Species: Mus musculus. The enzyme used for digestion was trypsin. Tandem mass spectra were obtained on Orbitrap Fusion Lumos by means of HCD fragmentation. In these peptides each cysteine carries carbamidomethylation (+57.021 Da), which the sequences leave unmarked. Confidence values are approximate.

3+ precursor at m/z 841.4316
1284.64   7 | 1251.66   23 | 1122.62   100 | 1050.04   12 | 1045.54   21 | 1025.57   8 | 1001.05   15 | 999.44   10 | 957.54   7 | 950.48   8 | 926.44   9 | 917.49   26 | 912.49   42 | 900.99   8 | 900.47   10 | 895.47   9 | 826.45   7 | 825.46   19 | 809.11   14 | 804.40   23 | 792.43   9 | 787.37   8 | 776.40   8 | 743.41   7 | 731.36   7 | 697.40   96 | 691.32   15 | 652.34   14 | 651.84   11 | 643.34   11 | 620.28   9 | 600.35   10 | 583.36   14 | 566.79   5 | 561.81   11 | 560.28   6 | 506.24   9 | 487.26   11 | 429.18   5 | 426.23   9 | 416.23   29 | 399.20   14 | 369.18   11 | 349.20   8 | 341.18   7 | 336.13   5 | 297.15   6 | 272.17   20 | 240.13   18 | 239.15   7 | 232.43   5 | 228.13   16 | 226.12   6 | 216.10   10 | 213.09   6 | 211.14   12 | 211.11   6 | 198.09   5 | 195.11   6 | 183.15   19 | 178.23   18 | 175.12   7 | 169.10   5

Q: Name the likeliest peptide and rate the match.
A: GLS(ph)EHNALLQKEPLSQPLAPGSR - 99%

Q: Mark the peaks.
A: 175.12 y1; 416.23 y4; 487.26 y5; 600.35 y6; 697.40 y7; 349.20 y7^2; 825.46 y8; 912.49 y9; 1025.57 y10; 1122.62 y11; 561.81 y11^2; 1251.66 y12; 399.20 y4-NH3; 895.47 y9-NH3; 240.13 b3-H3PO4; 369.18 b4-H3PO4; 506.24 b5-H3PO4; 620.28 b6-H3PO4; 691.32 b7-H3PO4; 804.40 b8-H3PO4; 917.49 b9-H3PO4; 1045.54 b10-H3PO4; 651.84 b12-H3PO4^2; 169.10 int AP; 183.15 int PL-CO; 198.09 int SQ-H2O; 211.14 int PL; 216.10 int SQ; 226.12 int QP; 426.23 int PLSQ; 652.34 b12-H3PO4^2+i

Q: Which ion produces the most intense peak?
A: m/z 1122.62: y11, the last 11 residues (PLSQPLAPGSR), charge 1+.